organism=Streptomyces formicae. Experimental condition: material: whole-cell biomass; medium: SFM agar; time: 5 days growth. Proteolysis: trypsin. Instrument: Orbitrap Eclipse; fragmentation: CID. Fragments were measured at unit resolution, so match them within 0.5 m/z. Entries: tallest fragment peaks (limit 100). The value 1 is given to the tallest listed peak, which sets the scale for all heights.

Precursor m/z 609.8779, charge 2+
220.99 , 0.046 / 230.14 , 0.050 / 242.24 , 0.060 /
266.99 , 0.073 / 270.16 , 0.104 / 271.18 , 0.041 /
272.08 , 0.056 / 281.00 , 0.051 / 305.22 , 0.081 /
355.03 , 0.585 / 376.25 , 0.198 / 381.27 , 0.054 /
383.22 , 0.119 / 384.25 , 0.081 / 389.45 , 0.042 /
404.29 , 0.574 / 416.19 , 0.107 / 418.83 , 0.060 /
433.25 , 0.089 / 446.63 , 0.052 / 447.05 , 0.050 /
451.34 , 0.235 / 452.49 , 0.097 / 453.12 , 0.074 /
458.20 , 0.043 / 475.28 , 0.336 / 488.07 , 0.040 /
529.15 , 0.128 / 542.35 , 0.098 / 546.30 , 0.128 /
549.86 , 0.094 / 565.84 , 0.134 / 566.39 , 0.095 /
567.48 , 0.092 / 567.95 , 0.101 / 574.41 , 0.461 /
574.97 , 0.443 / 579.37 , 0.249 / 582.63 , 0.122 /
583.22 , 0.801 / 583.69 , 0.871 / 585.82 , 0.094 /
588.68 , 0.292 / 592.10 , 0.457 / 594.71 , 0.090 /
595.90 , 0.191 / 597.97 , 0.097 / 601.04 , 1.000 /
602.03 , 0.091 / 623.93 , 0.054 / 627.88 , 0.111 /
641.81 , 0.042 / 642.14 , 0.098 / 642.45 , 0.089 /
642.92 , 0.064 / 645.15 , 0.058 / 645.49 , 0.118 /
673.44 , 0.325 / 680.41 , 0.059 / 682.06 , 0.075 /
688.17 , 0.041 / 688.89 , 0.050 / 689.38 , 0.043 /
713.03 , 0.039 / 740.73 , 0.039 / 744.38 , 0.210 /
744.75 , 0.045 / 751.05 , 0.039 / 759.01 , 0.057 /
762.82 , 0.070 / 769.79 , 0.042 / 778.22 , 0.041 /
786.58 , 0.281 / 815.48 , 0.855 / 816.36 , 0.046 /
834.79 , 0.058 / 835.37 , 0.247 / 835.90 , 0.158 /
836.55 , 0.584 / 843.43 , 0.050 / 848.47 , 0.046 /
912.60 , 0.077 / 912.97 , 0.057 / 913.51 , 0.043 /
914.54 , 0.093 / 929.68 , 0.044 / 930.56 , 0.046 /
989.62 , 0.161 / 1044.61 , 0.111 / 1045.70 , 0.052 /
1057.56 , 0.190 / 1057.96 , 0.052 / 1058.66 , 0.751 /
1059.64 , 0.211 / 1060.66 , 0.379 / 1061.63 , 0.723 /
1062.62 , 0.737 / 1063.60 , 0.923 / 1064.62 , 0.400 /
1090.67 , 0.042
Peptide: [TMTpro]-VAVVIGSNR
Assignment confidence: confident
Precursor error: -0.3 ppm
Bonds covered: 7 of 8
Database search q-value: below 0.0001
Neutral mass: 1217.741 Da
Residues whose order the peaks leave open: G6-S7
Labelled peaks:
| m/z | ion |
|---|---|
| 433.25 | y4 |
| 546.30 | y5 |
| 744.38 | y7 |
| 815.48 | y8 |
| 404.29 | b1 |
| 475.28 | b2 |
| 574.41 | b3 |
| 673.44 | b4 |
| 786.58 | b5 |
| 930.56 | b7 |
| 1044.61 | b8 |
| 272.08 | y2-NH3 |
| 416.19 | y4-NH3 |
| 912.60 | b7-H2O |
| 376.25 | y3 or a1 |
| 645.49 | y6 or a4 |
| 601.04 | prec-H2O^2 |
| 816.36 | y8+i |
| 1045.70 | b8+i |